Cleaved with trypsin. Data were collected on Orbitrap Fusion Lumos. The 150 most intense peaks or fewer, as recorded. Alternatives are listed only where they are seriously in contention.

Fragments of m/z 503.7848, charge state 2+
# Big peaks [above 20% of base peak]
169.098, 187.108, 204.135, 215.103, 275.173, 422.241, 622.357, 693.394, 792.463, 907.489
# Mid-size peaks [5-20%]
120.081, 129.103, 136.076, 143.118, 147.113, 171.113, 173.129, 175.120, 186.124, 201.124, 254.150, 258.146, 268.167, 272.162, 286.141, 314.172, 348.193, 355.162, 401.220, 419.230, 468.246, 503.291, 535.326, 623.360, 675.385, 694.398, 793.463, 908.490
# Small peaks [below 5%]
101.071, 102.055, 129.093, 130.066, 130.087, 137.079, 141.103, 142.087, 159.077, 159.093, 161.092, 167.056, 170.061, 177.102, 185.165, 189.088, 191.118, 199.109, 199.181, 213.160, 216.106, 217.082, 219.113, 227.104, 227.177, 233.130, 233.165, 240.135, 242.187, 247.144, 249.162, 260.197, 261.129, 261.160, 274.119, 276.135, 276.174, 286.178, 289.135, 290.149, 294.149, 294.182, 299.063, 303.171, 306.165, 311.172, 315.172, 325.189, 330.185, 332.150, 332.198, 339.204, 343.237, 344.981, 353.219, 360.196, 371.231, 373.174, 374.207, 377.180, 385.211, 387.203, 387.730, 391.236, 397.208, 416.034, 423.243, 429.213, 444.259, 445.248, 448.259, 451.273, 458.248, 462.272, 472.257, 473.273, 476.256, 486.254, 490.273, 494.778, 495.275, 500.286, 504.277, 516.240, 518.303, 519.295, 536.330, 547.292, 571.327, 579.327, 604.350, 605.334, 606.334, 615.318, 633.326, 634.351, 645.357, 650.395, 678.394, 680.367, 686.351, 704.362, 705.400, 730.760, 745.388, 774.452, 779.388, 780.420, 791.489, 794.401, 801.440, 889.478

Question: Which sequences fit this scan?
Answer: VDVASLFAGK [99%]

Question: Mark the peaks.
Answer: 120.08 Imm-F, 129.10 y1-H2O, 130.09 y1-NH3, 143.12 VA-CO internal, 147.11 y1, 159.08 AS internal, 171.11 VA internal, 173.13 SL-CO internal, 186.12 y2-H2O, 187.11 a2, 191.12 FA-CO internal, 201.12 SL internal, 204.14 y2, 215.10 b2, 216.11 b2 iso1, 219.11 FA internal, 233.17 LF-CO internal, 254.15 ASL-H2O internal, 258.15 y3-NH3, 261.16 LF internal, 268.17 y5++, 272.16 ASL internal, 275.17 y3, 276.14 FAG internal, 276.17 y3 iso1, 286.14 DVA internal, 286.18 a3, 303.17 y6-NH3++, 314.17 b3, 330.19 SLF-H2O internal, 332.20 LFA internal, 348.19 SLF internal, 371.23 VASL internal, 373.17 DVAS internal, 385.21 b4, 387.73 y8-H2O++, 419.23 ASLF internal, 422.24 y4, 423.24 y4 iso1, 445.25 y9-H2O++, 494.78 p-H2O++, 518.30 y5-NH3, 535.33 y5, 536.33 y5 iso1, 604.35 y6-H2O, 605.33 y6-NH3, 622.36 y6, 623.36 y6 iso1, 675.39 y7-H2O, 693.39 y7, 694.40 y7 iso1, 774.45 y8-H2O, 792.46 y8, 793.46 y8 iso1, 889.48 y9-H2O, 907.49 y9, 908.49 y9 iso1

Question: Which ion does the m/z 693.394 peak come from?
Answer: m/z 693.394, ion y7, the last 7 residues (ASLFAGK), charge 1+.

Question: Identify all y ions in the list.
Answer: y1, y2, y3, y4, y5, y6, y7, y8 and y9.

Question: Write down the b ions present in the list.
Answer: b2, b3 and b4.

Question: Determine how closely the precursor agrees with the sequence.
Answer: Calculation gives m/z 503.7820, hence an error of +5.5 ppm.